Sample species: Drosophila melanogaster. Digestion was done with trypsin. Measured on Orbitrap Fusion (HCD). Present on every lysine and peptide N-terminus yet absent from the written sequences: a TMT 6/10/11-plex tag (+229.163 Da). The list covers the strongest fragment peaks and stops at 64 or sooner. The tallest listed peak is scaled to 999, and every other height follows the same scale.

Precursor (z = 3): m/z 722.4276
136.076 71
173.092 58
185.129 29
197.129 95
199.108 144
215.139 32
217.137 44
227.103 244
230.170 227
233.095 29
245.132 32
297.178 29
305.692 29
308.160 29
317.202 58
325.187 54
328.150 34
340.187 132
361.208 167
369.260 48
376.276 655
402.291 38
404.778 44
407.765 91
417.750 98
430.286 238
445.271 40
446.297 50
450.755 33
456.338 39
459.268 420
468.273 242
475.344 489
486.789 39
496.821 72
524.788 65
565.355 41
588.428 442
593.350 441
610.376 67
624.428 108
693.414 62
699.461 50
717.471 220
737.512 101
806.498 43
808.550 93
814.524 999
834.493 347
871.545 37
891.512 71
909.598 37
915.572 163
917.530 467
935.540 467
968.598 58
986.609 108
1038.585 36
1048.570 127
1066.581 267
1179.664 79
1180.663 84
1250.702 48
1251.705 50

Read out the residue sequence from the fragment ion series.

Neutral mass 2164.261 Da (precursor m/z 722.4276, 3+).

y ladder from the C-terminus, baseline water + proton = 19.018:
y1 376.276: +357.258 = K(+229.16)
y2 475.344: +99.068 = V
y3 588.428: +113.084 = L/I
y4 717.471: +129.043 = E
y5 814.524: +97.053 = P
y6 915.572: +101.048 = T
y7 986.609: +71.037 = A
Beyond the last y ion, up to the whole peptide (MH+): 1178.66 = a gap of unknown composition

b ladder as read from the N-terminus, with a proton (1.007) as the base:
b1 317.202: +316.195 = S with the terminal +229.16
b2 430.286: +113.084 = L/I
b3 593.350: +163.064 = Y
b5 834.493: +241.143 = a gap that could be L/I + Q
b6 935.540: +101.047 = T
b7 1066.581: +131.041 = M
b8 1179.664: +113.083 = L/I
b9 1250.702: +71.038 = A

These steps get as far as SLY[241.143]TMLATPELVK, leaving the gaps open. Each L may be isoleucine.

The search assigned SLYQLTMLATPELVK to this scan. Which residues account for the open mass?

QL accounts for the 241.143 gap (calc. 241.143).
Total: 2164.258 Da calculated, 2164.261 Da from the precursor.

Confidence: almost certain
Peak identities: y(5) at 814.52, y(1) at 376.28, y(2) at 475.34, b(6)-H2O at 917.53, b(6) at 935.54, y(3) at 588.43, b(3) at 593.35, b(5) at 834.49, b(7) at 1066.58, internal-PE at 227.10, b(2) at 430.29, intact tag at 230.17, y(4) at 717.47, y(6) at 915.57, internal-TP at 199.11, internal-PEL at 340.19, b(7)-H2O at 1048.57, y(7) at 986.61, internal-LT-H2O at 197.13, y(5)^2 at 407.77, b(8) iso1 at 1180.66, b(8) at 1179.66, imm Y at 136.08, y(7)-H2O at 968.60, b(1) at 317.20, internal-AT at 173.09, y(4)-H2O at 699.46, b(9) iso1 at 1251.71, b(9) at 1250.70, internal-ML-CO at 217.14, a(5) at 806.50, a(3) at 565.36, a(2) at 402.29, a(7) at 1038.59, internal-TPE at 328.15, internal-LT at 215.14, internal-ML at 245.13, internal-TM at 233.10, internal-LA at 185.13